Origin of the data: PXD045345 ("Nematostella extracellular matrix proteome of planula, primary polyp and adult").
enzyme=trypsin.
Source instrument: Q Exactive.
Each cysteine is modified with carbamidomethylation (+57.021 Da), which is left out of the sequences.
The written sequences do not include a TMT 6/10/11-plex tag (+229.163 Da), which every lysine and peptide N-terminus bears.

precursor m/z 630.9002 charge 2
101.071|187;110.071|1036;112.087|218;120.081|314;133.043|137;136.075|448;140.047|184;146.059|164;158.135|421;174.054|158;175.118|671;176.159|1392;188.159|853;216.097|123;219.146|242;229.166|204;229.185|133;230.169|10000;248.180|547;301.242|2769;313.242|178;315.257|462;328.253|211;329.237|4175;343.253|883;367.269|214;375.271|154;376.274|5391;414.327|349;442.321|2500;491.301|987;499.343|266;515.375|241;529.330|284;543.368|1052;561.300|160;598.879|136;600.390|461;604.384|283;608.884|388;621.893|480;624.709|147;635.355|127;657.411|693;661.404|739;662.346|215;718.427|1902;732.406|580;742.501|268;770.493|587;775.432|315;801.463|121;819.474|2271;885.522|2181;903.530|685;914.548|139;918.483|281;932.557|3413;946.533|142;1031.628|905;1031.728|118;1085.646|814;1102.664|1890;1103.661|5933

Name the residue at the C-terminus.
K (lysine).

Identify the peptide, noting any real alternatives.
VLTGGLDK
Match confidence: high, 99%
Close rivals: none close

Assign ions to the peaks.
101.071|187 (?);110.071|1036 (?);112.087|218 (?);120.081|314 (?);133.043|137 (?);136.075|448 (?);140.047|184 (?);146.059|164 (?);158.135|421 (?);174.054|158 (?);175.118|671 (?);176.159|1392 (?);188.159|853 (?);216.097|123 (internal-TGG);219.146|242 (?);229.166|204 (?);229.185|133 (?);230.169|10000 (cleaved tag);248.180|547 (?);301.242|2769 (a1);313.242|178 (?);315.257|462 (?);328.253|211 (?);329.237|4175 (b1);343.253|883 (?);367.269|214 (?);375.271|154 (?);376.274|5391 (y1);414.327|349 (a2);442.321|2500 (b2);491.301|987 (y2);499.343|266 (?);515.375|241 (a3);529.330|284 (?);543.368|1052 (b3);561.300|160 (?);598.879|136 (?);600.390|461 (b4);604.384|283 (y3);608.884|388 (?);621.893|480 (prec-H2O²⁺);624.709|147 (?);635.355|127 (?);657.411|693 (b5);661.404|739 (y4);662.346|215 (?);718.427|1902 (y5);732.406|580 (?);742.501|268 (a6);770.493|587 (b6);775.432|315 (?);801.463|121 (y6-H2O);819.474|2271 (y6);885.522|2181 (b7);903.530|685 (?);914.548|139 (y7-H2O);918.483|281 (?);932.557|3413 (y7);946.533|142 (?);1031.628|905 (?);1031.728|118 (?);1085.646|814 (?);1102.664|1890 (?);1103.661|5933 (?)

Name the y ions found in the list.
y1, y2, y3, y4, y5, y6 and y7.

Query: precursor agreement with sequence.
Referenced to the computed m/z of 630.9000, the error is +0.3 ppm.

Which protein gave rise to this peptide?
Pre-mRNA-processing factor 19 (NEMVEDRAFT_v1g199033, A7RLW2), residues 240 to 247.

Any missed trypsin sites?
The peptide contains none.